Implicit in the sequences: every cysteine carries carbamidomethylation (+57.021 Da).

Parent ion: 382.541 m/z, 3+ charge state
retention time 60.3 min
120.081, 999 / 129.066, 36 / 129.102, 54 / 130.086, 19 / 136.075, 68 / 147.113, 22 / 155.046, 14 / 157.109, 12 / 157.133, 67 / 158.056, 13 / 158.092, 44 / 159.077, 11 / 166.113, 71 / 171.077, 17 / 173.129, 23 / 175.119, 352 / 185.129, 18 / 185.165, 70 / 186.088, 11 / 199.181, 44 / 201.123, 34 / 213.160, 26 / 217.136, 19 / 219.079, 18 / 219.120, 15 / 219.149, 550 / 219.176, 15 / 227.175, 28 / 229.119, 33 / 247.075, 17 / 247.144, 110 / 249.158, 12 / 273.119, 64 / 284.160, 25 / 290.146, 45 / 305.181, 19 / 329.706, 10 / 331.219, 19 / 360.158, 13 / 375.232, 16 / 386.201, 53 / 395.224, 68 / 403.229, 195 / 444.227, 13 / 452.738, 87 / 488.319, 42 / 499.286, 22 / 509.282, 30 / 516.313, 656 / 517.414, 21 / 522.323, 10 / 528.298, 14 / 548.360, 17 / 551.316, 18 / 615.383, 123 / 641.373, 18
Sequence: GAIDMIVDRR [confident, 99%]
Monoisotopic mass: 1144.6023 Da; Intensity explained: 17%; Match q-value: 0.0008; Measured neutral mass: 1144.601 Da
Fragment ions: 129.066 -> b2, 157.109 -> y1-H2O, 158.092 -> y1-NH3, 166.113 -> y2^2, 175.119 -> y1, 329.706 -> y5^2, 331.219 -> y2, 395.224 -> y6^2, 444.227 -> y7-NH3^2, 452.738 -> y7^2, 509.282 -> y8^2, 641.373 -> y5-NH3

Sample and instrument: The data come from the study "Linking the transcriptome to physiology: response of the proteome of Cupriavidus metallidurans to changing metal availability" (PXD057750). In terms of species, the sample is from Cupriavidus metallidurans CH34. Recorded for this sample: medium: Tris-buffered mineral salt medium with sodium gluconate. The protease here was trypsin. Instrument used: Orbitrap Exploris 480. Fragmentation used: HCD.